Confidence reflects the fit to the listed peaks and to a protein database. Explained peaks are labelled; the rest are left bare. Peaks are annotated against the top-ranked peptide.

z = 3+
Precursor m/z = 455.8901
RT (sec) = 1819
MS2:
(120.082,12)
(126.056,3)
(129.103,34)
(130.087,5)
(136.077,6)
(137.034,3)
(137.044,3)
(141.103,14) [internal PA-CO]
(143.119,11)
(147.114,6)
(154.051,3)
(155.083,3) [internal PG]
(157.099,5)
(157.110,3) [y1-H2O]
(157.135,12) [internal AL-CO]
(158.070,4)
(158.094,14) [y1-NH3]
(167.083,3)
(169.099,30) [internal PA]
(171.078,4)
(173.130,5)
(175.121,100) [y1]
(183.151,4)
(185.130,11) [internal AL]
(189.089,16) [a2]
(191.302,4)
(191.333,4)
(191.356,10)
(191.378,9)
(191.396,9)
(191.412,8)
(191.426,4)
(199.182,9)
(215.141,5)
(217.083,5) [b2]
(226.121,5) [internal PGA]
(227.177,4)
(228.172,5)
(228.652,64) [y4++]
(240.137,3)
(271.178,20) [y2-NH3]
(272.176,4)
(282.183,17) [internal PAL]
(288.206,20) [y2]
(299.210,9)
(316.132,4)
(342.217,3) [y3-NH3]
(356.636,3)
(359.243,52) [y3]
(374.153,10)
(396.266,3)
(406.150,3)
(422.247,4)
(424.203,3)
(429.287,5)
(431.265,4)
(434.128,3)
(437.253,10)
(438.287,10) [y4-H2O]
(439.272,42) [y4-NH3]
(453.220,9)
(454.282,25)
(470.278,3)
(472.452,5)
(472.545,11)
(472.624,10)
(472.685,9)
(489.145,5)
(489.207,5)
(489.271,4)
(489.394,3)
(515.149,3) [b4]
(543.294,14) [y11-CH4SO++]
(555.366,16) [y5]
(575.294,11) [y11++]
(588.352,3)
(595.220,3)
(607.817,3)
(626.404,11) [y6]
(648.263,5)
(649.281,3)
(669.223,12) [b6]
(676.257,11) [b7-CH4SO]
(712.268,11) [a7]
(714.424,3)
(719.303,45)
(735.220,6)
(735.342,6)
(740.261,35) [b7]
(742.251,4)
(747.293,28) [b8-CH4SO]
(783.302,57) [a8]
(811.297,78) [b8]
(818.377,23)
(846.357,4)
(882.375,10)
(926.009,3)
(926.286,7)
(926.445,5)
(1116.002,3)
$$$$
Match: SEM(ox)EPGAAVPALR with a sodium ion in place of a proton (+21.982 Da) (unlocalised) (65%) or SEMEP(ox)GAAVPALR with a sodium ion in place of a proton (+21.982 Da); the site is not settled (20%)
Protein: Structure-specific endonuclease subunit SLX4 (SLX4, Q8IY92)
Species: Homo sapiens
Neutral mass: 1364.648 Da

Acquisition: The sample analysed here came from Homo sapiens. The sample: strain: HEK293T; material: cells; treatment: mitomycin C; dose: 100 ng/ml; time: 24 h; extract: tandem affinity purification (streptavidin and S-protein beads). The digesting enzyme was trypsin. The peptide ions were fragmented by HCD; the mass spectrometer was Q Exactive.